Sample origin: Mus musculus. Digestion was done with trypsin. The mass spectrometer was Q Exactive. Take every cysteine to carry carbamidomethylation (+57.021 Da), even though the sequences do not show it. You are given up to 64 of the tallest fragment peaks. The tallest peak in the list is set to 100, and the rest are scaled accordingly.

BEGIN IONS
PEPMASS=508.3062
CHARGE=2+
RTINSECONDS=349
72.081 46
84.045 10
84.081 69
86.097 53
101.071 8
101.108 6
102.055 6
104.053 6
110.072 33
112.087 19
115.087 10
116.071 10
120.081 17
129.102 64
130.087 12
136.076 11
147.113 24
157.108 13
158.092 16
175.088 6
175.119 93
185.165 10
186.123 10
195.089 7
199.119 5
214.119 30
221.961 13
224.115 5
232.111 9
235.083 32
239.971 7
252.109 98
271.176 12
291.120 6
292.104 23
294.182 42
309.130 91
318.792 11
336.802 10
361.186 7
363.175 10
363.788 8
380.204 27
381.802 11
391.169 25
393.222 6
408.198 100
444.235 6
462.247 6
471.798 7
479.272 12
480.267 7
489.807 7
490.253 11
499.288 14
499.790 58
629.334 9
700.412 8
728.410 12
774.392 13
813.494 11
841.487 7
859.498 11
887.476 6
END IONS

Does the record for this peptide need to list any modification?
No, nothing to report.

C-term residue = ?
Residue: arginine (R).

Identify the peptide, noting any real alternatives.
RSQGVTVLR, very strong, 98%

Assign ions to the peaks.
175.12 y1, 859.50 y8, 629.33 b6, 728.41 b7, 841.49 b8, 157.11 y1-H2O, 158.09 y1-NH3, 271.18 y2-NH3, 700.41 a7, 813.49 a8, 499.79 p-NH3 2+, 72.08 imm. V, 84.05 imm. Q-NH3, 86.10 imm. L/I, 101.07 imm. Q, 112.09 imm. R-NH3

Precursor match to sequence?
Since the calculated m/z is 508.3040, the error works out to +4.3 ppm.